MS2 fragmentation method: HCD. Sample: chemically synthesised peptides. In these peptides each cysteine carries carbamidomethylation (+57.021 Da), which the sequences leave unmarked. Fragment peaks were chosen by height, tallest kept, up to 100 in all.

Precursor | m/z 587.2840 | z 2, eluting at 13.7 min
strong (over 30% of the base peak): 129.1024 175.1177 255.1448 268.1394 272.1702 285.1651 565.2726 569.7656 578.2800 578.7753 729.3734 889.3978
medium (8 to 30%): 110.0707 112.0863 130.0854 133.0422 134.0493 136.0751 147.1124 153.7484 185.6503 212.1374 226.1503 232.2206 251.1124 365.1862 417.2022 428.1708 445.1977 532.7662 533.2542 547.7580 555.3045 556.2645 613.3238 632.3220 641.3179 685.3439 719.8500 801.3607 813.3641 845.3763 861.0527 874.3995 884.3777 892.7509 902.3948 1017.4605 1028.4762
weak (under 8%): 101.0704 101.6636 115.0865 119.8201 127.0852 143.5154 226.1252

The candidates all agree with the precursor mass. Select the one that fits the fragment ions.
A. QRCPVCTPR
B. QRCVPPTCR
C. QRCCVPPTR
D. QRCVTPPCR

QRCPVCTPR, listed as A. Ion types: b and y; matched: 12 for A, 8 for B, 7 for C and 6 for D.

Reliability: 99%
Assigned peaks: p-NH3^2 578.78; y6 729.37; p-H2O^2 578.28; y7 889.40; y2-NH3 255.14; y1 175.12; b2-NH3 268.14; b2 285.17; y2 272.17; b5 641.32; a7 874.40; y4 533.25; b3 445.20; b7 902.39; imm. C(cam) 133.04; y6^2 365.19; b7-H2O 884.38; imm. R-NH3 112.09; y5 632.32; y8-NH3 1028.48; a5 613.32; b6 801.36; b3-NH3 428.17; a3 417.20; a1 101.07